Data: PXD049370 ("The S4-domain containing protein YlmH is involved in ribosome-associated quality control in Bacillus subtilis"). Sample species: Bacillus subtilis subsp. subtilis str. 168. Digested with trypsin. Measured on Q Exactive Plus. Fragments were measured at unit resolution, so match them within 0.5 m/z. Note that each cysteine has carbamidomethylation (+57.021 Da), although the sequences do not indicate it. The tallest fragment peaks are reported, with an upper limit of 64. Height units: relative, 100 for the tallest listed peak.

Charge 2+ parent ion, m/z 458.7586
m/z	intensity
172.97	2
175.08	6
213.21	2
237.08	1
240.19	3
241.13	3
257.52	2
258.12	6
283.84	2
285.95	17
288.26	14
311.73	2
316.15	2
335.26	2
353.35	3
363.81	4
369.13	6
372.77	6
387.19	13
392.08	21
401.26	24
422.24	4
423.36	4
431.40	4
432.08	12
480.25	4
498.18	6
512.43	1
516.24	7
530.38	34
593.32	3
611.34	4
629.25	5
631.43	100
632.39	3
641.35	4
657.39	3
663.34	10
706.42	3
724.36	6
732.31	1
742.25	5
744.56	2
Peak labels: 172.97 [b2]; 175.08 [y1]; 258.12 [a3]; 285.95 [b3]; 288.26 [y2]; 369.13 [b4-H2O]; 372.77 [y6++]; 387.19 [b4]; 401.26 [y3]; 498.18 [b5-H2O]; 516.24 [b5]; 530.38 [y4]; 611.34 [b6-H2O]; 629.25 [b6]; 631.43 [y5]; 632.39 [y5 iso1]; 724.36 [b7-H2O]; 742.25 [b7]
Candidate peptides:
1. DGLTEILR, confident
Modified residues: none
Elemental formula: C39H69N11O14
Theoretical neutral mass: 915.5025 Da
Error: +0.1 ppm
Intensity explained: 72%
Bonds covered: 6 of 7
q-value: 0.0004
Protein's organism: Bacillus subtilis